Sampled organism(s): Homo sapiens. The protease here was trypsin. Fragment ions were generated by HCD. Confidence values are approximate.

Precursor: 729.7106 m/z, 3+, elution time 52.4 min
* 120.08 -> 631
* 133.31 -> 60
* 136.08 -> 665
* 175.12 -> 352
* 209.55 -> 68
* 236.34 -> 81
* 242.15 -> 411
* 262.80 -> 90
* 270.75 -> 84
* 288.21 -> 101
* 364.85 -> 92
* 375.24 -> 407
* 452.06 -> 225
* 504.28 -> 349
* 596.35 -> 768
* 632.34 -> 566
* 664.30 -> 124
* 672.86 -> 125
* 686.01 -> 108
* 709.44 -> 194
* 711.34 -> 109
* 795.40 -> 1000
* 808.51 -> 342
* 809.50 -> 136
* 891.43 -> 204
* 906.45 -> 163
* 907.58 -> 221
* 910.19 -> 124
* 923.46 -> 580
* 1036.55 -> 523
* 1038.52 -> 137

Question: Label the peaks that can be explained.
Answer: y1 +R = 175.12; y2 +L = 288.21; y3 +S = 375.24; y4 +E = 504.28; y5 +Q = 632.34; y6 +Y = 795.40; y7 +Q = 923.46; y8 +I = 1036.55; b2 +LQ = 242.15; b7 = 891.43; y7-NH3 = 906.45; b6-NH3 = 711.34; imm(F) = 120.08; imm(Y) = 136.08

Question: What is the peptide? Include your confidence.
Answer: LQQTQEYFIIQYQESLR - 99%

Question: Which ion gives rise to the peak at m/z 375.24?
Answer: You are looking at y3 at m/z 375.24, which corresponds to the last 3 residues (SLR), charge 1+.

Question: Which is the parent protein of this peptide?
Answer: Signal transducer and activator of transcription 5A (STAT5A, P42229), residues 165 to 181; the same sequence is also encoded elsewhere (other genes: 1).